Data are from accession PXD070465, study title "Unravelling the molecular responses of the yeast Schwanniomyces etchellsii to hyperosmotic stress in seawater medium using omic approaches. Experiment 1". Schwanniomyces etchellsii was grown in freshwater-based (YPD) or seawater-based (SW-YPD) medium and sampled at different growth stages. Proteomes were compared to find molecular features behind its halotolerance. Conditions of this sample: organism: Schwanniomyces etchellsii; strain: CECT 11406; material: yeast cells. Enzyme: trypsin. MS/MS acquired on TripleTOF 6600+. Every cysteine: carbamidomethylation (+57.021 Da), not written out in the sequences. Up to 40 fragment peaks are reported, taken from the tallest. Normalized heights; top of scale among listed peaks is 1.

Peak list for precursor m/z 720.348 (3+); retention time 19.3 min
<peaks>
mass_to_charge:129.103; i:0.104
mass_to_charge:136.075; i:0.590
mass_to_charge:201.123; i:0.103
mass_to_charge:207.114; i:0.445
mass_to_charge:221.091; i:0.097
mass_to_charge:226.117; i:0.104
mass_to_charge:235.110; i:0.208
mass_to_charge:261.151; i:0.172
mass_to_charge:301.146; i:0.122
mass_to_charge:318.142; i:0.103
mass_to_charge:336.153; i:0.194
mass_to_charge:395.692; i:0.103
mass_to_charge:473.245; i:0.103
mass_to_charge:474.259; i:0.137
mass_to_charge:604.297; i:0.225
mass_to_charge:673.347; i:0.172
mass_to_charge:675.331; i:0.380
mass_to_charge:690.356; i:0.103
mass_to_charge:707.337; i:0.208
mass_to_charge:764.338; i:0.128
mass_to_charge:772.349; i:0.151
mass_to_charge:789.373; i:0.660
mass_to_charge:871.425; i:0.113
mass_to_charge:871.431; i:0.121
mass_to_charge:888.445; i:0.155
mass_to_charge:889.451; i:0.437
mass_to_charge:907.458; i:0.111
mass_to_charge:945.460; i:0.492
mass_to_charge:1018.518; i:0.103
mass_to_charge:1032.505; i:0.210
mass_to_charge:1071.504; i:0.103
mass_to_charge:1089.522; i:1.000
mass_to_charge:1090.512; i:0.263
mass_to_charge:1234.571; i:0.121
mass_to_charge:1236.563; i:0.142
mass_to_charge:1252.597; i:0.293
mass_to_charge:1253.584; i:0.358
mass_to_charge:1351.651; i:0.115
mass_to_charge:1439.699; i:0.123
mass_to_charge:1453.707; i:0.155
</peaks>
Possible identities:
- AYTASNVTVYGSGVNADDLNK 0.99
PTMs: none | Calculated monoisotopic mass: 2158.0178 Da | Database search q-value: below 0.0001 | Measured neutral mass: 2158.022 Da
Peaks accounted for: 129.10: y1-H2O; 136.08: imm. Y; 201.12: internal VT; 207.11: a2; 221.09: internal YG; 235.11: b2; 261.15: y2; 318.14: b3-H2O; 336.15: b3; 473.25: y9++; 604.30: y5; 675.33: y6; 707.34: b7; 772.35: y7-NH3; 789.37: y7; 871.43: y8-NH3; 888.45: y8; 889.45: b9-H2O; 907.46: b9; 945.46: y9; 1032.51: y10; 1071.50: y11-H2O; 1089.52: y11; 1234.57: y12-H2O; 1252.60: y12; 1253.58: b13-H2O; 1351.65: y13